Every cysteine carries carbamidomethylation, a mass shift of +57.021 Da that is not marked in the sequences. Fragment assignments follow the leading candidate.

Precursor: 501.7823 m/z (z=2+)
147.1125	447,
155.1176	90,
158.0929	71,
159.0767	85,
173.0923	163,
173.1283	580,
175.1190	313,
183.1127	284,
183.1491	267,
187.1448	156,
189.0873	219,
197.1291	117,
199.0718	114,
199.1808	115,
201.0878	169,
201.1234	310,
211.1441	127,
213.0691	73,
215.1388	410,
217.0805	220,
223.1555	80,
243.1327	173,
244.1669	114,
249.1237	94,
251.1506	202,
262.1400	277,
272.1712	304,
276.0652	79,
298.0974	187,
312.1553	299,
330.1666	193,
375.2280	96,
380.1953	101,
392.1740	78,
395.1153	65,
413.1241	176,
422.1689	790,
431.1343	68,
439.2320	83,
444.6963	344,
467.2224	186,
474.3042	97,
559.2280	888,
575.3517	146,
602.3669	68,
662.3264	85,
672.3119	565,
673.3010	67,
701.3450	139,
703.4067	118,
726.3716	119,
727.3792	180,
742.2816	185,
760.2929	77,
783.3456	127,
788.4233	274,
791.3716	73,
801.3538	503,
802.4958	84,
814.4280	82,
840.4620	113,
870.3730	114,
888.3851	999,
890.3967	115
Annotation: b(2) 215.14 | y(1) 175.12 | b(3)-H2O 312.16 | y(7) 788.42 | b(3) 330.17 | a(2) 187.14 | b(2)-H2O 197.13 | y(4) 474.30 | y(1)-NH3 158.09 | y(5) 602.37
Putative peptide: LTDAQVLSR, probability 0.99
Modified residues: none | Molecular formula: C42H75N13O15 | Bond coverage: 5 of 8 | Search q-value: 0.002 | Source protein: Replication factor C subunit 2 (Rfc2, Q641W4) | Protein positions: 188-196 | Taxon: Rattus norvegicus
Likely interfering peptide: LSELHCDK, 2+, precursor 501.24. Ions: y(1) 147.11 | b(2) 201.12 | y(2) 262.14 | y(3) 422.17 | y(4) 559.23 | y(5) 672.31 | y(6) 801.35 | y(7) 888.39

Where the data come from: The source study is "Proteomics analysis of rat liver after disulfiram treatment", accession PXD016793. The sample originates from Rattus norvegicus. The sample: strain: Sprague-Dawley; material: liver; treatment: none (standard diet alone); dose: 0 mg/kg body weight; medium: standard diet; time: 12 weeks. Digestion: trypsin. The instrument in this experiment was Q Exactive; ions were fragmented by HCD.